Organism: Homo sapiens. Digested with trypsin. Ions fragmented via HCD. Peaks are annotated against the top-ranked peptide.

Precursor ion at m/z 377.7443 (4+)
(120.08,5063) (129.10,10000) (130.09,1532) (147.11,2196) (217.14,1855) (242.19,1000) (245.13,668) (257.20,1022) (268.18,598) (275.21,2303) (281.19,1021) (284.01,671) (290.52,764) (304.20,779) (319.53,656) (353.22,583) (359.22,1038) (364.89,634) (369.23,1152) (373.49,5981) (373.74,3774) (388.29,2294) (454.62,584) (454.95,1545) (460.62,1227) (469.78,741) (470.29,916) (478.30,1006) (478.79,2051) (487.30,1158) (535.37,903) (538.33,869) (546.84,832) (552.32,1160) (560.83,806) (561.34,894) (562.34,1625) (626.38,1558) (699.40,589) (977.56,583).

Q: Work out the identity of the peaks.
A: 147.11 = y1 | 275.21 = y2 | 388.29 = y3 | 268.18 = y4 2+ | 562.34 = y9 2+ | 626.38 = y10 2+ | 460.62 = y11 3+ | 257.20 = b2 | 129.10 = b2 2+ | 487.30 = b8 2+ | 560.83 = b9 2+ | 454.62 = b11 3+ | 130.09 = y1-NH3 | 478.30 = b8-H2O 2+ | 478.79 = b8-NH3 2+ | 552.32 = b9-NH3 2+ | 373.49 = precursor-NH3 4+ | 242.19 = int. LK | 120.08 = immonium F | 373.74 = precursor-NH3 4+ isotope | 561.34 = b9 2+ isotope

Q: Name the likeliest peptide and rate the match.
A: KKKFRTPSFLKK (99%)

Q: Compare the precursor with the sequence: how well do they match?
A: Calculation gives m/z 377.7422, hence an error of +5.5 ppm.

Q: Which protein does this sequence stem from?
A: Beta-adducin (ADD2, P35612), residues 706 to 717; the same sequence is also encoded elsewhere (other genes: 2).

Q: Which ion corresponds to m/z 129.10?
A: The m/z 129.10 peak is b2 2+, meaning the first 2 residues (KK), charge 2+.

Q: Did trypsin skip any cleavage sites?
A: Cleavage was missed after K1, K2, K3, R5 and K11, for a total of 5.